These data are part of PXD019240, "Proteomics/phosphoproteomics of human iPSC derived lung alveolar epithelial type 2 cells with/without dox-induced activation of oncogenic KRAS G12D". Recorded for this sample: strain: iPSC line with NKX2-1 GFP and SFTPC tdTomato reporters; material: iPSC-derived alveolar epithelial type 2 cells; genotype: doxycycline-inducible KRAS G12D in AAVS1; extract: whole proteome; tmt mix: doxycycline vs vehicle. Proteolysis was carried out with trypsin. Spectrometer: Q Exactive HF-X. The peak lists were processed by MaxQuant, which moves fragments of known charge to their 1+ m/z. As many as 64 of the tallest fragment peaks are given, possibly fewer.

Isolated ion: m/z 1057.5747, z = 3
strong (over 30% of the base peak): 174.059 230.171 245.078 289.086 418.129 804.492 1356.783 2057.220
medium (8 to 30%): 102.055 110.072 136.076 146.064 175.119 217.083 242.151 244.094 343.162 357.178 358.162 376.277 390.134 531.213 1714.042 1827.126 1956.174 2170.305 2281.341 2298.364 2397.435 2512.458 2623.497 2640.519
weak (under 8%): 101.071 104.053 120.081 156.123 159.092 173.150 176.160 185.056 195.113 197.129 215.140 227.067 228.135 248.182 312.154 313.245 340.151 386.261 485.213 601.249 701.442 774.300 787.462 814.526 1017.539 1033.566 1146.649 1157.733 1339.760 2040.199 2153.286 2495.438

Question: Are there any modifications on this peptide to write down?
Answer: Yep: acetylation on the N-terminus, a TMT 6/10/11-plex tag on K13 and a TMT 6/10/11-plex tag on K19.

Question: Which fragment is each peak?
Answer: 175.12 (y1), 804.49 (y5), 1033.57 (y7), 1146.65 (y8), 1356.78 (y10), 1714.04 (y11), 1827.13 (y12), 1956.17 (y13), 2057.22 (y14), 2170.31 (y15), 2298.36 (y16), 2397.44 (y17), 2512.46 (y18), 2640.52 (y19), 174.06 (b1), 289.09 (b2), 418.13 (b3), 531.21 (b4), 774.30 (b6), 787.46 (y5-NH3), 1339.76 (y10-NH3), 2040.20 (y14-NH3), 2153.29 (y15-NH3), 2281.34 (y16-NH3), 2495.44 (y18-NH3), 2623.50 (y19-NH3), 146.06 (a1), 390.13 (a3), 197.13 (LT-H2O internal), 215.14 (LT internal), 217.08 (DE-CO internal), 227.07 (DE-H2O internal), 228.14 (VQ internal), 242.15 (LQ internal), 244.09 (QD internal), 245.08 (DE internal), 340.15 (DEL-H2O internal), 343.16 (QDV internal), 357.18 (LQD internal), 358.16 (DEL internal), 701.44 (TEIK[+229.1629] internal), 101.07 (immonium Q), 102.06 (immonium E), 104.05 (immonium M), 230.17 (whole tag)

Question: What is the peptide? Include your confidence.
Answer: [+42.0106]-MDELQDVQLTEIK[+229.1629]PLLNDK[+229.1629]NGTR
Probability: 99%

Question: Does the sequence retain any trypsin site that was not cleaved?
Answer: The number of missed sites is 1: after K19.

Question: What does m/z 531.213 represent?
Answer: The peak at m/z 531.213 is b4: the first 4 residues (MDEL), charge 1+.